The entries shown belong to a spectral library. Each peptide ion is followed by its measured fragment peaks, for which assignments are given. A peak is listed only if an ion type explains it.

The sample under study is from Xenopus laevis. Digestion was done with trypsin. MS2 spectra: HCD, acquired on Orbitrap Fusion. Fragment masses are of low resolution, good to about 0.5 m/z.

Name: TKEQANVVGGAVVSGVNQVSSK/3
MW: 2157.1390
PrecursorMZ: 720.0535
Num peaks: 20
321.16 21 y3
402.09 25 y4-H2O
420.22 22 y4
527.96 23 b11++
548.30 21 y5
662.22 24 y6
671.01 21 b14++
748.67 25 b16++
771.27 27 b7
818.26 48 y8
819.23 31 y8 13C
870.32 32 b8
905.35 100 y9
906.37 68 y9 13C
984.45 21 b10
1004.45 48 y10
1055.48 55 b11
1056.44 43 b11 13C
1154.48 42 b12
1155.52 32 b12 13C
Confidence: 99%